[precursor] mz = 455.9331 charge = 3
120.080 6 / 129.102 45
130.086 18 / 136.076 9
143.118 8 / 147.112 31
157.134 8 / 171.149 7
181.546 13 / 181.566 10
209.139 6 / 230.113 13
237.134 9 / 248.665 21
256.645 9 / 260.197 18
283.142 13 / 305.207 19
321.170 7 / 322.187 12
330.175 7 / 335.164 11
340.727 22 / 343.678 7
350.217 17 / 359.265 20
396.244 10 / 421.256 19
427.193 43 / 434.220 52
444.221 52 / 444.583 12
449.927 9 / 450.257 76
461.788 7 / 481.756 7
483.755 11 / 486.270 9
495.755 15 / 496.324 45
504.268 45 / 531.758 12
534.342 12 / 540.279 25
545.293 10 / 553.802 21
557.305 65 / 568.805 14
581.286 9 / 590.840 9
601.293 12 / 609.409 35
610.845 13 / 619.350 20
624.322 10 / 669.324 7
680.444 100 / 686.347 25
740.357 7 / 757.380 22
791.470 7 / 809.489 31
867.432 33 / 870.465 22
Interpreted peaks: y1-H2O at 129.102 | y1-NH3 at 130.086 | y1 at 147.112 | int(HV-CO) at 209.139 | int(HV) at 237.134 | y4²⁺ at 248.665 | y2 at 260.197 | y5²⁺ at 305.207 | int(AIH) at 322.187 | b4 at 330.175 | b7-NH3²⁺ at 335.164 | y6²⁺ at 340.727 | b7²⁺ at 343.678 | int(IHV) at 350.217 | y3 at 359.265 | y7-H2O²⁺ at 396.244 | int(AIHV) at 421.256 | b5-NH3 at 427.193 | b5 at 444.221 | precursor-H2O³⁺ at 449.927 | precursor-NH3³⁺ at 450.257 | y8²⁺ at 461.788 | b10-NH3²⁺ at 495.755 | y4 at 496.324 | b10²⁺ at 504.268 | b6-NH3 at 540.279 | b11-NH3²⁺ at 545.293 | b11²⁺ at 553.802 | b6 at 557.305 | y11²⁺ at 590.840 | y5 at 609.409 | y12²⁺ at 619.350 | b7-NH3 at 669.324 | y6 at 680.444 | b7 at 686.347 | b8-NH3 at 740.357 | b8 at 757.380 | y7-H2O at 791.470 | y7 at 809.489 | b9 at 870.465
Sequence: KGSGNLEAIHVIK [99%]
Modified residues: none
Chemical formula: C60H104N18O18
Precursor error: -0.1 ppm
Intensity explained: 76%
Bonds covered: 11 of 12
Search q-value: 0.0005
Protein: T-complex protein 1 subunit beta (Cct2, P80314)
Protein positions: 191-203
Taxon: Mus musculus
Measured neutral mass: 1364.777 Da
Order not fixed by the main ion series: S3-G4

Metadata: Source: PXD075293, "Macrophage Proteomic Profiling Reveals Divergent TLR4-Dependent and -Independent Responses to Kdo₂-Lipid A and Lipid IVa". This one is from Mus musculus. The sample: strain: immortalized bone-marrow-derived macrophages (iBMDM); material: cells; genotype: AOAH knockout; treatment: Pam3CSK4 priming then transfected Kdo2-lipid A (double stimulation); time: 6 h priming then 24 h transfection. enzyme=trypsin. Instrument: LTQ Orbitrap Elite; fragmentation: HCD.